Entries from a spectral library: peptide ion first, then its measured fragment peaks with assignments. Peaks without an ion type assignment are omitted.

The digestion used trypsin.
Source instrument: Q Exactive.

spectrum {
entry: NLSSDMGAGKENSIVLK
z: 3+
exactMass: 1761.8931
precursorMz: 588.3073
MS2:
#1 101.071	3 "int GA-CO"
#2 101.108	1 "immonium K"
#3 102.056	1 "immonium E"
#4 104.053	7 "immonium M"
#5 129.066	2 "int GA"
#6 129.103	34 "y1-H2O"
#7 130.087	25 "y1-NH3"
#8 147.077	2 "int SS-CO"
#9 147.113	36 "y1"
#10 157.061	6 "int SS-H2O"
#11 173.129	1 "int LS-CO"
#12 175.071	4 "int SS"
#13 183.113	29 "int LS-H2O"
#14 186.124	8 "int GK"
#15 200.140	100 "a2"
#16 201.124	3 "int LS"
#17 211.108	8 "b2-NH3"
#18 219.080	2 "int DM-CO"
#19 228.134	14 "b2"
#20 242.187	4 "y2-H2O"
#21 247.076	1 "int DM"
#22 260.197	27 "y2"
#23 272.089	13 "int SSD-H2O"
#24 290.099	20 "int SSD"
#25 297.157	3 "b3-H2O"
#26 298.139	1 "b3-NH3"
#27 300.193	1 "int SIV"
#28 304.095	2 "int DMG"
#29 315.166	5 "b3"
#30 359.265	9 "y3"
#31 623.844	7 "y12²⁺"
#32 681.357	2 "y13²⁺"
#33 768.395	2 "y15²⁺"
#34 802.469	4 "y7"
#35 987.576	12 "y9"
#36 1115.640	19 "y11"
}
Estimated probability: 0.99